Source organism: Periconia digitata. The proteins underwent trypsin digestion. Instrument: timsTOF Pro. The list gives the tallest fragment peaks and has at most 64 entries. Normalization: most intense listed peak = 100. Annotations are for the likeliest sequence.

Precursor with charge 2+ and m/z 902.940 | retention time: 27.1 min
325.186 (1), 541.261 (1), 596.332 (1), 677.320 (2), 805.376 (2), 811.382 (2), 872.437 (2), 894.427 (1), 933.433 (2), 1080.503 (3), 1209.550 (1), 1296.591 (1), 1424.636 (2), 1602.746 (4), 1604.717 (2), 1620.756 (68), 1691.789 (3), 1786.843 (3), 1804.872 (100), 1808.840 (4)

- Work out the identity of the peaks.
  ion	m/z
PVQ internal	325.186
PVQSE internal	541.261
b6	596.332
y5	677.320
y6	805.376
b8	872.437
precursor-NH3^2	894.427
y7	933.433
y8	1080.503
y9	1209.550
y10	1296.591
y11	1424.636
y13-H2O	1602.746
y13	1620.756
y14	1691.789
precursor	1804.872

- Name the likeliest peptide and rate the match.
  LAPVQSEFQQNETWK - 99%

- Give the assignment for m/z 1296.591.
  Assignment for m/z 1296.591: y10, i.e. the last 10 residues (SEFQQNETWK), charge 1+.

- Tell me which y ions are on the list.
  y5, y6, y7, y8, y9, y10, y11, y13 and y14.

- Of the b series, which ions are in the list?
  b6 and b8.

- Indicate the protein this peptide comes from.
  Tyrosine--tRNA ligase (PDIGIT_LOCUS8394, A0A9W4XKI3), residues 375 to 389.